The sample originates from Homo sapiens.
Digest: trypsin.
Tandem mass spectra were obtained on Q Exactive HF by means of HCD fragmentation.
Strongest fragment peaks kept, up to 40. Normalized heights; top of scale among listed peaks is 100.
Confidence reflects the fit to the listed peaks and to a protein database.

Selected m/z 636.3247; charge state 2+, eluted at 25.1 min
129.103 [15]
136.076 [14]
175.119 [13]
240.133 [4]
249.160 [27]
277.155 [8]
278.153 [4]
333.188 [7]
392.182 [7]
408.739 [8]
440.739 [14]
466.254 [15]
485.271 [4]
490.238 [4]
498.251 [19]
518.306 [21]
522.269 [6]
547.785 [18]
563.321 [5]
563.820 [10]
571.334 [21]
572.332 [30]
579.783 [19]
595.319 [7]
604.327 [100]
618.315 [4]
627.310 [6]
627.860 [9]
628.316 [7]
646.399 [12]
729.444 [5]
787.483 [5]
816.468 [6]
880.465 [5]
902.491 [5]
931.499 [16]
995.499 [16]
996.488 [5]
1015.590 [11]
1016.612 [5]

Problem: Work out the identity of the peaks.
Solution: y1 at 175.119, y3 at 333.188, y5 at 518.306, y6 at 646.399, y8 at 880.465, y8(2+) at 440.739, y9 at 995.499, y9(2+) at 498.251, y10(2+) at 579.783, b2 at 277.155, b3 at 392.182, b9 at 996.488, y8-CH4SO at 816.468, y8-CH4SO(2+) at 408.739, y9-CH4SO at 931.499, y9-CH4SO(2+) at 466.254, y10-CH4SO(2+) at 547.785, b9-NH3(2+) at 490.238, a2 at 249.160, precursor-CH4SO(2+) at 604.327, Imm-Y at 136.076

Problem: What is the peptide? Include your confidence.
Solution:
* LYDSM[Oxidation]KGKGTR | 99%

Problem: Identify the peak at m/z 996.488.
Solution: mz=996.488; ion=b9; description=the first 9 residues (LYDSMKGKG), charge 1+